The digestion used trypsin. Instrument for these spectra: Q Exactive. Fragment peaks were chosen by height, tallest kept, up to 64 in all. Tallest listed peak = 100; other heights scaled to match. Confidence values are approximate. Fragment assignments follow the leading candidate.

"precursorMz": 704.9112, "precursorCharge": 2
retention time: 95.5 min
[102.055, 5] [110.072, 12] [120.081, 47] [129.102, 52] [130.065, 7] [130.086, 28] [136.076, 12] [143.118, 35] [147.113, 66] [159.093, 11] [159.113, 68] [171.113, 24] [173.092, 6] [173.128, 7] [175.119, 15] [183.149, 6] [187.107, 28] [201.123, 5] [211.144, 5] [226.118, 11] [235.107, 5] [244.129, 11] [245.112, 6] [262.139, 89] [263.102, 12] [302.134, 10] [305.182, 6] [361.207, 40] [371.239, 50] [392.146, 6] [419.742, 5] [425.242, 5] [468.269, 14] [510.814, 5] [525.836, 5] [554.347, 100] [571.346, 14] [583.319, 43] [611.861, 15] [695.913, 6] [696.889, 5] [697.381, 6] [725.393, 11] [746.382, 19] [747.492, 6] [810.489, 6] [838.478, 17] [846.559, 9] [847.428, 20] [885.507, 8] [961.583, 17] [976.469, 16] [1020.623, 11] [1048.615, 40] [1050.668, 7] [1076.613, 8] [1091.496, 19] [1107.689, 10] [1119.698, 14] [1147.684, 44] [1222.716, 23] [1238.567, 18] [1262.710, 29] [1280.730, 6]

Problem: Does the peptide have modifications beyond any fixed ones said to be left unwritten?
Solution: No.

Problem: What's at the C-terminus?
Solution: Lysine, K.

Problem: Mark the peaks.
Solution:
y1 +K: 147.113
y2 +D: 262.139
y3 +V: 361.207
y5 +PI: 571.346
y9: 1050.668
y9^2: 525.836
y10 +G: 1107.689
y10^2: 554.347
y11 +D: 1222.716
y11^2: 611.861
b2 +SV: 187.107
b3 +D: 302.134
b7: 725.393
b8 +L: 838.478
b8^2: 419.742
b9^2 +P: 468.269
b10 +I: 1048.615
b11 +V: 1147.684
b12 +D: 1262.710
y1-H2O: 129.102
y1-NH3: 130.086
y2-H2O: 244.129
y2-NH3: 245.112
a2: 159.113
a10: 1020.623
p-H2O^2: 695.913
int(PI-CO): 183.149
int(PI): 211.144
int(PIVD): 425.242

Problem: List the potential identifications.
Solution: SVDGPIRLPIVDK
Confidence: very high
Other contenders: none close

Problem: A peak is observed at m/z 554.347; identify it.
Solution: m/z 554.347 represents y10^2, namely the last 10 residues (GPIRLPIVDK), charge 2+.

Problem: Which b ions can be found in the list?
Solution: b2, b3, b7, b8, b9, b10, b11 and b12.

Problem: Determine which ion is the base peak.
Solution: That's y10^2 at m/z 554.347, in other words the last 10 residues (GPIRLPIVDK), charge 2+.